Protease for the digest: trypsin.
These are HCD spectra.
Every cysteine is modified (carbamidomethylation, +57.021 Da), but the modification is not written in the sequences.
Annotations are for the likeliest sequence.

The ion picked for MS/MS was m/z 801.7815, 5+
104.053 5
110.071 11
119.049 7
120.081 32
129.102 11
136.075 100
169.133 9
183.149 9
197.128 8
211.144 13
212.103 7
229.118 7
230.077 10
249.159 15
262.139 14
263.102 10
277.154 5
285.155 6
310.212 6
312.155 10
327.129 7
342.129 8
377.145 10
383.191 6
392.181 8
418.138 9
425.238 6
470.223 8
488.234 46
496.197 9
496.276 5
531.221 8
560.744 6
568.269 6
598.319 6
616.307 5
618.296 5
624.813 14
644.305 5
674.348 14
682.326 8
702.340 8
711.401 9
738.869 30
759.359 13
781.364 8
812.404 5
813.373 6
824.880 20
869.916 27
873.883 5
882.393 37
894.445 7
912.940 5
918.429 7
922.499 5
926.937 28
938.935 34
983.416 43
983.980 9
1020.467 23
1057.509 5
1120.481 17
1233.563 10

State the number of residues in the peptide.
35 amino acid residues.

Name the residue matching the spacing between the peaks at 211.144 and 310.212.
That is a gap of 99.068, so it matches valine (V) (residue mass 99.068).

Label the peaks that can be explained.
- y2, 262.139
- y4, 488.234
- y8, 983.416
- y9, 1120.481
- y9++, 560.744
- y10, 1233.563
- y12++, 702.340
- y13++, 759.359
- y14++, 824.880
- y15++, 882.393
- y16++, 938.935
- y17++, 1020.467
- b2, 211.144
- b3, 310.212
- b4, 425.238
- b5, 496.276
- b7, 711.401
- b9, 922.499
- b12++, 624.813
- b13++, 674.348
- b14++, 738.869
- b15++, 812.404
- b16++, 869.916
- b17++, 926.937
- y1-H2O, 129.102
- y4-H2O, 470.223
- y15-NH3++, 873.883
- b17-NH3++, 918.429
- a2, 183.149
- int. PV-CO, 169.133
- int. PV, 197.128
- int. PN, 212.103
- int. VE, 229.118
- int. ND, 230.077
- int. LY-CO, 249.159
- int. FD, 263.102
- int. LY, 277.154
- int. NGI, 285.155
- int. PVD, 312.155
- int. PND, 327.129
- int. PED, 342.129
- int. FDN, 377.145
- int. PVDA, 383.191
- int. YLD, 392.181
- int. DMNG, 418.138
- int. HPCT, 496.197
- int. PVDASK, 598.319
- M immonium, 104.053
- H immonium, 110.071
- F immonium, 120.081
- Y immonium, 136.075

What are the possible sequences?
IPVDASKPNPNDVEFDNLYLDMNGIIHPCTHPEDK
Confidence in the match: 99%

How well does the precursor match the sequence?
The expected m/z is 801.7817, making the error -0.2 ppm.